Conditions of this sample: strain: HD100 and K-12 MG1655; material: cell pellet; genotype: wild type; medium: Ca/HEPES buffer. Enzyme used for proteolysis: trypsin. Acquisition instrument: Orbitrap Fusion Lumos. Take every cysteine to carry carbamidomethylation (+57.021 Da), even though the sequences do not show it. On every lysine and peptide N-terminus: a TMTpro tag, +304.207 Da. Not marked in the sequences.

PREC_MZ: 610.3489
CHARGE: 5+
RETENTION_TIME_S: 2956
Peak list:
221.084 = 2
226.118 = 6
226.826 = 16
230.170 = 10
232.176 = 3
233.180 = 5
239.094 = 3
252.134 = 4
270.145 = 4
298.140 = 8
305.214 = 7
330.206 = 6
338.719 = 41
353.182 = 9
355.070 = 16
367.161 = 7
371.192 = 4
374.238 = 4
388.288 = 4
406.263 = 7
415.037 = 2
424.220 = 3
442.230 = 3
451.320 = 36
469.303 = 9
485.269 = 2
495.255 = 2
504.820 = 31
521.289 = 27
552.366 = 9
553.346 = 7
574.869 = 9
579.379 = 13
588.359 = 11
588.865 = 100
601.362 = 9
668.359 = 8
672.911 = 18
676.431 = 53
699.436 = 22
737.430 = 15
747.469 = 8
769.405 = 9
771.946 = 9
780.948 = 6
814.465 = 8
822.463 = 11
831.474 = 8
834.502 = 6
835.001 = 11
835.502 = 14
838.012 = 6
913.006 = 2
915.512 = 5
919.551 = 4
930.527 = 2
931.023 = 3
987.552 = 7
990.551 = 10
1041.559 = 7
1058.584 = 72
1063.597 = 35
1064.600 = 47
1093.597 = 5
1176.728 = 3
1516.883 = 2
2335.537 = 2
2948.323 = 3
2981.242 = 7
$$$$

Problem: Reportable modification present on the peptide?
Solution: None.

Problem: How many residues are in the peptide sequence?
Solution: It contains 22 residues.

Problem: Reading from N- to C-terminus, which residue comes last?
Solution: K, lysine.

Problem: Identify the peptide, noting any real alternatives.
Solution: KAEAPAPAESTPTPTATAAPQK
Probability: 99%

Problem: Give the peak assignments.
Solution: internal-PQ (226.118) | internal-PTA-H2O (252.134) | internal-PTA (270.145) | internal-EAP (298.140) | intact tag (305.214) | y3-NH3^2 (330.206) | y3^2 (338.719) | internal-TPTA (371.192) | y4^2 (374.238) | internal-PTATA (442.230) | y1 (451.320) | b3^2 (469.303) | b4^2 (504.820) | b5^2 (553.346) | y2 (579.379) | b6^2 (588.865) | b8^2 (672.911) | y3 (676.431) | b9^2 (737.430) | y4 (747.469) | b10-H2O^2 (771.946) | b10^2 (780.948) | b11-H2O^2 (822.463) | b11^2 (831.474) | y6 (919.551) | b13^2 (930.527) | b13^2 isotope (931.023) | b6 (1176.728)